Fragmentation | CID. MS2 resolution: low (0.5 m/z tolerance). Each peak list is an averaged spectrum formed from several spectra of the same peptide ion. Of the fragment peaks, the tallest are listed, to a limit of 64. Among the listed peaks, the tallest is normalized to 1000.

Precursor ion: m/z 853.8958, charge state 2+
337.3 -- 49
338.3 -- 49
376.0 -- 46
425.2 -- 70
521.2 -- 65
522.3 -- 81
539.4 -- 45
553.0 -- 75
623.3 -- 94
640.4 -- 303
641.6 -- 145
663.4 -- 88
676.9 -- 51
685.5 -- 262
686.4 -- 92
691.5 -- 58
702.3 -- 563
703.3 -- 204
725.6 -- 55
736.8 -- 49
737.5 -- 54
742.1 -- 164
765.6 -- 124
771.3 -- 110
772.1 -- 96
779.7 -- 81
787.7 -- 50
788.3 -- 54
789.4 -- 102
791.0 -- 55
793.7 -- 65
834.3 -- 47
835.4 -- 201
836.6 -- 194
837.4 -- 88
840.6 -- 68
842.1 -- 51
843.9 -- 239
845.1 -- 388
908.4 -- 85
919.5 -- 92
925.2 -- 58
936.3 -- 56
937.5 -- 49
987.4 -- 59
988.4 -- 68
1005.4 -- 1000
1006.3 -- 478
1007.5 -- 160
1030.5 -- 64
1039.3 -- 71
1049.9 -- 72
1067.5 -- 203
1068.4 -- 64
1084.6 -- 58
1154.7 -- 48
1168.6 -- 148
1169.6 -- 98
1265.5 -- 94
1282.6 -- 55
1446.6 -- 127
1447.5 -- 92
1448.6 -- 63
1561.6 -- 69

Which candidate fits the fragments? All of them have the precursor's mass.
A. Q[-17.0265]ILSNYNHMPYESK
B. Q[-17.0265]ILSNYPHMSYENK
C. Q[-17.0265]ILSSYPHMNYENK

B
b and y ions matched in the spectrum: 13 for A, 17 for B and 11 for C.

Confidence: very strong
Peaks accounted for:
425.2,b4
521.2,b5-H2O
522.3,b5-NH3
539.4,b5
623.3,y5-NH3
640.4,y5
685.5,y11 2+
702.3,b6
703.3,b6 13C
742.1,y12 2+
771.3,y6
789.4,y13-H2O 2+
845.1,p-H2O 2+
908.4,y7
919.5,b8-NH3
936.3,b8
987.4,y8-H2O
988.4,y8-NH3
1005.4,y8
1006.3,y8 13C
1067.5,b9
1068.4,b9 13C
1168.6,y9
1169.6,y9 13C
1265.5,y10-NH3
1282.6,y10
1446.6,b12
1447.5,b12 13C